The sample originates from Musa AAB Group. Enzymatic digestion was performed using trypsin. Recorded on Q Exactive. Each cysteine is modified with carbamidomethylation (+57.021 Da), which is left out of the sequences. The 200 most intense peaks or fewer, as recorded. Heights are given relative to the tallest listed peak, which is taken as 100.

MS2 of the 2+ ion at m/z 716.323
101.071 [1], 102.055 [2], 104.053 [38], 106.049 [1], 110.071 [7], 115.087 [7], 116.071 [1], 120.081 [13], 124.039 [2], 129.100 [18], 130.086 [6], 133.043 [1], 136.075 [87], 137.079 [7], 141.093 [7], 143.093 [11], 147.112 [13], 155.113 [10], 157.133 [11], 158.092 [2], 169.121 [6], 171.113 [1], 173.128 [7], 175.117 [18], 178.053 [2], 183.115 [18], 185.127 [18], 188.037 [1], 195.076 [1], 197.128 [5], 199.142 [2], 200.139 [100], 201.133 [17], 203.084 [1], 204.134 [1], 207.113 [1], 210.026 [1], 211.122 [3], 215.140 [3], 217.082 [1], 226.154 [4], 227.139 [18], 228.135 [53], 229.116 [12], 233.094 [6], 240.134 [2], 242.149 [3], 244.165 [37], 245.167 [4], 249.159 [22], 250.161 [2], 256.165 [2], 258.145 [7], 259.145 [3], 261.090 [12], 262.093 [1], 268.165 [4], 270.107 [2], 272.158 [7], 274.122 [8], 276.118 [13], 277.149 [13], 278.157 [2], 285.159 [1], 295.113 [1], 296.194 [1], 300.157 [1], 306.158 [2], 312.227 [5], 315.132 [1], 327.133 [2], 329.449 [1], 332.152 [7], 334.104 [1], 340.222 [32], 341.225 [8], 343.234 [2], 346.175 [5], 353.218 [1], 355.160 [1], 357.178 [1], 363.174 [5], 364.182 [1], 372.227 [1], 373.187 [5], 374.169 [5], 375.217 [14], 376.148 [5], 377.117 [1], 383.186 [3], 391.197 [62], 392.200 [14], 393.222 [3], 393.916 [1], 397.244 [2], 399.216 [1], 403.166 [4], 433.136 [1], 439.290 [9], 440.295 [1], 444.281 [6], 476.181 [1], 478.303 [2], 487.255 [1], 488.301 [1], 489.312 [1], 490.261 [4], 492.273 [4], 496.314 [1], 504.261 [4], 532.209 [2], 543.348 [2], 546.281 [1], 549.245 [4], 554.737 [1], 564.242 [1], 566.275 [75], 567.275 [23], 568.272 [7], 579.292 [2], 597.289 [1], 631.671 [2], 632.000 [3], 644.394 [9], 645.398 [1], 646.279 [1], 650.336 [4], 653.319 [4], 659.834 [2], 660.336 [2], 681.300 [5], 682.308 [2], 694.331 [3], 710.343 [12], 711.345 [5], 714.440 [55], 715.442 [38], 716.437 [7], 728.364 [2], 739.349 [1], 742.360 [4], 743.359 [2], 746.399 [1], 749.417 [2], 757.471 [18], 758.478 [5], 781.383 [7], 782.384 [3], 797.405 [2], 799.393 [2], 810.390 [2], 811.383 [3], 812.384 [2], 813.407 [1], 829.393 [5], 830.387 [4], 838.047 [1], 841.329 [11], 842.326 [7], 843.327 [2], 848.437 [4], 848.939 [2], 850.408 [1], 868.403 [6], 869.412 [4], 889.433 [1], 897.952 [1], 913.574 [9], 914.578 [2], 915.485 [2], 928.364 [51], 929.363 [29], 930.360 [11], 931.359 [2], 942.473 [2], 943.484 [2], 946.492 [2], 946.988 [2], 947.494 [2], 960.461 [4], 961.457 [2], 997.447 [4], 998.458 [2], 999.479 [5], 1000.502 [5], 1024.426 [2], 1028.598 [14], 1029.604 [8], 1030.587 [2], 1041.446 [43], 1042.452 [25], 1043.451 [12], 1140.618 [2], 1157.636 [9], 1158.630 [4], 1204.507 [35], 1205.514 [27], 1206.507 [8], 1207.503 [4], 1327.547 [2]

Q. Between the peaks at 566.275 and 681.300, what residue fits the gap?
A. The spacing of 115.025 matches aspartate (D), whose residue mass is 115.027.

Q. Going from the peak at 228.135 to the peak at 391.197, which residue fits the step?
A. The gap amounts to 163.062; the matching residue is tyrosine (Y) at residue mass 163.063.

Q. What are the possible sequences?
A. NLYLSCDPYMR (0.99)

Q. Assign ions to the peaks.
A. a2 200.139, Imm-Y 136.075, y4 566.275, b3 391.197, b2 228.135, y7 928.364, y8 1041.446, Imm-M 104.053, y9 1204.507, y7 13C 929.363, y9 13C 1205.514, y8 13C 1042.452, y4 13C 567.275, y1 175.117, b3 13C 392.200, y8 13C2 1043.451, y6 841.329, y7 13C2 930.360, y9 13C2 1206.507, y5-H2O++ 332.152, y6 13C 842.326, Imm-Y 13C 137.079, b3-NH3 374.169, DPY internal 376.148, b3-H2O 373.187, y5 681.300, y4-NH3 549.245, y9 13C3 1207.503, y2 306.158, y5 13C 682.308, y1-NH3 158.092, y8-NH3 1024.426, y6 13C2 843.327, y7 13C3 931.359, YM internal 295.113, LSCD internal 476.181, Imm-C(cam) 133.043, b4-NH3 487.255

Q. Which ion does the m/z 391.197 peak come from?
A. The ion at m/z 391.197 is b3, corresponding to the first 3 residues (NLY), charge 1+.

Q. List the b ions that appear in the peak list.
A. b2 and b3.

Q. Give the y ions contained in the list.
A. y1, y2, y4, y5, y6, y7, y8 and y9.